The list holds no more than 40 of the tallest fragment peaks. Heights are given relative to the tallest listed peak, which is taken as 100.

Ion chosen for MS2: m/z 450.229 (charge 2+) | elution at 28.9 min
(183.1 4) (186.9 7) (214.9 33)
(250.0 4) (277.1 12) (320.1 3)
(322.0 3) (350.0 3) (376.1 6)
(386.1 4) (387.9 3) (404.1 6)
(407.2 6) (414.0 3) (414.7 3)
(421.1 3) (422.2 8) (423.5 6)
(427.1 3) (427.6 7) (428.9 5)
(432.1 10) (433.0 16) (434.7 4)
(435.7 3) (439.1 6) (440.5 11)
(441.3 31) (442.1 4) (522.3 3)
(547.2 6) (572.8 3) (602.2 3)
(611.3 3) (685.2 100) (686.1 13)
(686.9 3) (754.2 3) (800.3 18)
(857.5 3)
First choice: VDYDFLK
Assignment confidence: 95%
Other possibilities: nothing close
Formula: C43H62N8O13 | Monoisotopic mass: 898.4436 Da | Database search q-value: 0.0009 | Source protein: Inter-alpha-trypsin inhibitor heavy chain H2 (ITIH2, P19823) | Position in protein: 457-463 | Organism: Homo sapiens | Measured neutral mass: 898.443 Da | Order not shown by the fragments: F5-K7
Annotated peaks: 407.2 -> y(3) +FLK, 522.3 -> y(4) +D, 685.2 -> y(5) +Y, 800.3 -> y(6) +D, 214.9 -> b(2) +VD, 186.9 -> a(2), 350.0 -> a(3), 441.3 -> p-H2O++, 686.1 -> y(5) M+1

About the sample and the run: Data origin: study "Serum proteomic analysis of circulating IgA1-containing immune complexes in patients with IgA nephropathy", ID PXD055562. Species sampled: Homo sapiens. The study asks which serum proteins travel with IgA1 in circulating immune complexes in IgA nephropathy. Serum IgA1 from patients and healthy controls was purified and separated by size exclusion chromatography into three molecular forms: immune complexes, polymeric IgA1 and monomeric IgA1. Each form was proteolytically digested and its proteome profiled by LC-MS. Recorded for this sample: material: blood serum; extract: monomeric IgA1 fraction. Proteolysis was carried out with trypsin. What were the spectra measured on? LTQ Orbitrap Velos. Fragment m/z values are accurate only to about 0.5.